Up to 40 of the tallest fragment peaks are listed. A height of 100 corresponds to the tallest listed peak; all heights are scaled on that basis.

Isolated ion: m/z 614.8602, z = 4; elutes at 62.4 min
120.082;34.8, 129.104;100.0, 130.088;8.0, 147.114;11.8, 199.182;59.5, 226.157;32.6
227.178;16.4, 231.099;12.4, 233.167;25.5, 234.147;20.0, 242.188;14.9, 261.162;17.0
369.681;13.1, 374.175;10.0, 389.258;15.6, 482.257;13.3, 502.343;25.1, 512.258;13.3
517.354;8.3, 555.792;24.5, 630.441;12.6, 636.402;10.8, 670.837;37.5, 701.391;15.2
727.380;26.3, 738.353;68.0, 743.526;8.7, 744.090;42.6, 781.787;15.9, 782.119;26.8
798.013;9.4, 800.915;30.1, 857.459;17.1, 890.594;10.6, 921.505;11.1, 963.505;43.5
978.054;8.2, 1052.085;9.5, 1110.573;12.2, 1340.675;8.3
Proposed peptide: ILKFLKLFITEFPKPEFMSK (prob. 99%)
Modified residues: none
Elemental formula: C122H190N24O27S
Cleavages seen: 15 of 19
Measured neutral mass: 2455.412 Da
Order not shown by the fragments: T10-E11, P13-K14, P15-E16, F17-M18
Peak labels: 120.082 is immonium F, 129.104 is y1-H2O, 130.088 is y1-NH3, 147.114 is y1, 199.182 is a2, 226.157 is internal PK, 227.178 is b2, 231.099 is internal TE, 233.167 is internal FL-CO, 234.147 is y2, 242.188 is internal LK, 261.162 is internal FL, 369.681 is y6++, 374.175 is internal EFP, 389.258 is internal LKF, 482.257 is y8++, 502.343 is b4, 512.258 is y4, 517.354 is internal KFLK, 555.792 is y9++, 670.837 is y11++, 701.391 is y17+++, 727.380 is y12++, 738.353 is y6, 743.526 is b6, 744.090 is y18+++, 781.787 is y19+++, 782.119 is y19+++ isotope, 800.915 is y13++, 857.459 is y14++, 921.505 is y15++, 963.505 is y8, 978.054 is y16++, 1110.573 is y9, 1340.675 is y11

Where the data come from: Source species: Homo sapiens. Cleavage enzyme: trypsin. Fragmentation by HCD.